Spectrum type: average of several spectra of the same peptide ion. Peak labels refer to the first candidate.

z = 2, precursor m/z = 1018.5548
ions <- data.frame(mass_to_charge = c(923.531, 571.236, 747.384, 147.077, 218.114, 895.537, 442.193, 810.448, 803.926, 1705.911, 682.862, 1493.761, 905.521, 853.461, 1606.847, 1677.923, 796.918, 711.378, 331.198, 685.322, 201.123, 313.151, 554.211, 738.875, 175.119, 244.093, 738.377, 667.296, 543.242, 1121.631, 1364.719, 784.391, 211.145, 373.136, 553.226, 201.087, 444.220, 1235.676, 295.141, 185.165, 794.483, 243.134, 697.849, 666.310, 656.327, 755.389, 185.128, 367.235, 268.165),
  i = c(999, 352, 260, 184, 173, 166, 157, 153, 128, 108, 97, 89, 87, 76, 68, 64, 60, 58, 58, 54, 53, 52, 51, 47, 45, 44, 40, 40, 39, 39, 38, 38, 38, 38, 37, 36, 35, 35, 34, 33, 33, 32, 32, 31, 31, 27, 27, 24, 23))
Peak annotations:
147.077  y1
185.128  int IA
201.087  y2-NH3
211.145  int IP
218.114  y2
243.134  int EL
244.093  int NE
268.165  int PAV
295.141  int PTN-H2O
313.151  int PTN
331.198  y3
367.235  int PAVV
373.136  int NEE
442.193  int PTNE
444.220  b4
571.236  int PTNEE
682.862  b13++
711.378  b7
738.377  b14-H2O++
738.875  b14-NH3++
747.384  b14++
803.926  b15++
810.448  b8
853.461  b16++
895.537  a9
905.521  b9-H2O
923.531  b9
1121.631  b11
1235.676  b12
1364.719  b13
1493.761  b14
1606.847  b15
1677.923  a16
1705.911  b16
Ranked matches:
#1 EGTRPAVVIPTNEELVIAQ (99%)
Modifications: none
Calculated mass: 2035.0950 Da
Share of listed intensity explained: 86%
Source protein: Acetate kinase (ackA, P0A6A3)
Location: 375-393
Order taken from the database: E1-R4, P5-V7, P10-T11

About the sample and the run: Sample from Escherichia coli. The technique used to fragment the peptides was HCD.